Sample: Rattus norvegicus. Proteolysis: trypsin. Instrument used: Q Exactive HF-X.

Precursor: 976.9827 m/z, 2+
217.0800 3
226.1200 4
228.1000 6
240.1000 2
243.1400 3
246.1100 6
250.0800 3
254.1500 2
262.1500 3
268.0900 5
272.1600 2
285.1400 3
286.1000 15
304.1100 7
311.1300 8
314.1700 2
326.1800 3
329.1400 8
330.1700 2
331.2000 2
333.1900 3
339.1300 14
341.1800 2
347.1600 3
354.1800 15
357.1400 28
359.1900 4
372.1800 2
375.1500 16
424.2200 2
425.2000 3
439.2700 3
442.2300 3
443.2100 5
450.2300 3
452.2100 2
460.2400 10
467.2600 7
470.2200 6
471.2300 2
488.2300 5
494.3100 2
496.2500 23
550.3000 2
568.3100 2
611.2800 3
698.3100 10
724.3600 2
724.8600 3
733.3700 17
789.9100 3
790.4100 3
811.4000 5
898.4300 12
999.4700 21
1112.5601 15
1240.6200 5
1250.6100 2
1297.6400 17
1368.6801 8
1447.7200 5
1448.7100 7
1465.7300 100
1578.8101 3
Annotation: y2 +SR = 262.15, y3 +A = 333.19, y4 +Y = 496.25, y5 +D = 611.28, y6 +S = 698.31, y7 +L = 811.40, y8 +S = 898.43, y9 +T = 999.47, y10 +L = 1112.56, y11 +Q = 1240.62, y12 +G = 1297.64, y13 +A = 1368.68, y14 +P = 1465.73, y14++ = 733.37, y15 +L = 1578.81, y15++ = 789.91, b2 +ES = 217.08, b3 +S = 304.11, b4 +A = 375.15, b5 +L = 488.23, y14-H2O = 1447.72, y14-NH3 = 1448.71, y14-H2O++ = 724.36, y14-NH3++ = 724.86, b3-H2O = 286.10, b4-H2O = 357.14, b5-H2O = 470.22, a5 = 460.24, int. PAG = 226.12, int. SSA-H2O = 228.10, int. SSA = 246.11, int. SAL-H2O = 254.15, int. SAL = 272.16, int. PAGQ = 354.18, int. SSAL = 359.19, int. PAGQL = 467.26, int. PAGQLT = 568.31, y15++ 13C = 790.41
Best match: ESSALPAGQLTSLSDYASR
Probability correct: 0.99
Molecular formula: C82H133N23O32
Theoretical neutral mass: 1951.9487 Da
Share of listed intensity explained: 82%
Bonds covered: 16 of 18
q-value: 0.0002
Source protein: Heat shock protein 75 kDa, mitochondrial (Trap1, Q5XHZ0)
Residues: 473-491
Termini: one end was not made by the enzyme
Order taken from the database: E1-S2, S18-R19